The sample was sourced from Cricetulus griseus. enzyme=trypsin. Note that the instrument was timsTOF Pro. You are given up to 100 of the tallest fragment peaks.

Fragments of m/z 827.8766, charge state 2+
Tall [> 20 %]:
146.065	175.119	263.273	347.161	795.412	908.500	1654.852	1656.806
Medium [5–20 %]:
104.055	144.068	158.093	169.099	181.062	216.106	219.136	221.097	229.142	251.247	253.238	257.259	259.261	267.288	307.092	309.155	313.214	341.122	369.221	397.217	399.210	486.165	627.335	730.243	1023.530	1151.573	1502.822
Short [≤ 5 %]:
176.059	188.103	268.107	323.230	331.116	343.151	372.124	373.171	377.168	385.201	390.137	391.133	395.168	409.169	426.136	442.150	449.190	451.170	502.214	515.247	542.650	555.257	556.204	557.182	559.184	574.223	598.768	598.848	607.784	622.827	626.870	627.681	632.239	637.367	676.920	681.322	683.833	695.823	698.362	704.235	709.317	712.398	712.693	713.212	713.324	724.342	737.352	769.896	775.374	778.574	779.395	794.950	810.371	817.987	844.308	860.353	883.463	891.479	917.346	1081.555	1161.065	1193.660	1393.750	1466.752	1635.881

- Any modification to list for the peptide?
  Yes; acetylation on the N-terminus.

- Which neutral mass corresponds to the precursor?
  Neutral mass = 2 × (m/z − 1.00728) = 1653.739 Da.

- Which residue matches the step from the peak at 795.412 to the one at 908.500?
  It works out to 113.088, which fits leucine or isoleucine (L/I) (residue mass 113.084).

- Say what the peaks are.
  y1 +R: 175.119
y3 +SH: 399.210
y5 +ID: 627.335
y6 +A: 698.362
y7 +P: 795.412
y8 +L: 908.500
y9 +D: 1023.530
y10 +Q: 1151.573
y12^2 +TN: 683.833
b3 +[Acetyl]-MDT: 390.137
b5 +NQ: 632.239
b7 +DL: 860.353
y1-17: 158.093
y6-17: 681.322
y8-17: 891.479
b3-18: 372.124
b4-18: 486.165
b6-17: 730.243
a1: 146.065
immonium M: 104.055

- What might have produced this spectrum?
  [Acetyl]-MDTNQDLPAIDSHR [very high, 99%]

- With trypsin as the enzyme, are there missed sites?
  Missed cleavages: none.

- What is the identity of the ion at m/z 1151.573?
  It is y10 at m/z 1151.573: the last 10 residues (QDLPAIDSHR), charge 1+.

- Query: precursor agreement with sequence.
  Theory gives m/z 827.8781; the error is then -1.8 ppm.

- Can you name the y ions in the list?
  y1, y3, y5, y6, y7, y8, y9, y10 and y12.